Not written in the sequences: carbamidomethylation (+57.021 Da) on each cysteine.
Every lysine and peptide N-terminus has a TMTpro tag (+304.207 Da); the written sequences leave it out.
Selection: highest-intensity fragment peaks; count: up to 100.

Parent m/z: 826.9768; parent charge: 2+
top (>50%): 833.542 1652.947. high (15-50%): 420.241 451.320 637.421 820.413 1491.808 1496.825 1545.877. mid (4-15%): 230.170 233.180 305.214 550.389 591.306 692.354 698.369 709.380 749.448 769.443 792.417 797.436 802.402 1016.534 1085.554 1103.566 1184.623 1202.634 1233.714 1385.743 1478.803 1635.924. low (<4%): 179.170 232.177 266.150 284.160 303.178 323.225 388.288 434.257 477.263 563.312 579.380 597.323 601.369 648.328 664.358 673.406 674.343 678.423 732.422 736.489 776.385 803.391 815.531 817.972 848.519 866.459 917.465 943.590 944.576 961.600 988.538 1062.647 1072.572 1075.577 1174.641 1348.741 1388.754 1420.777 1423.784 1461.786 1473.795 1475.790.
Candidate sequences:
1. DGNTQPVSVK, 99%
Modified residues: only the fixed ones | Calculated monoisotopic mass: 1651.9390 Da | Error: +0.0 ppm | Share of listed intensity explained: 66% | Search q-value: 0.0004 | Source protein: 10 kDa heat shock protein, mitochondrial (HSPE1, A0A9F2R9J8)
Annotation:
internal PVS-H2O 266.15
internal PVS 284.16
tag ion 305.21
b1 420.24
y1 451.32
b2 477.26
y2 550.39
a3 563.31
b3 591.31
y3 637.42
a4 664.36
b4-H2O 674.34
b4 692.35
y4 736.49
a5 792.42
b5-H2O 802.40
b5-NH3 803.39
y5-H2O 815.53
prec-H2O 2+ 817.97
b5 820.41
y5 833.54
b6 917.47
y6-H2O 943.59
y6-NH3 944.58
y6 961.60
a7 988.54
b7 1016.53
y7 1062.65
a8 1075.58
b8-H2O 1085.55
b8 1103.57
a9 1174.64
b9-H2O 1184.62
b9 1202.63
y9 1233.71
prec 1652.95

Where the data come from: This sample is of Python bivittatus origin. Sample conditions: material: heart ventricle tissue; mixed: pooled feeding timepoints (TMT multiplex). The digestion used trypsin. Analysis was carried out on Q Exactive HF-X. Multiply charged fragments may be listed at their singly charged m/z, since the data were charge-deconvoluted.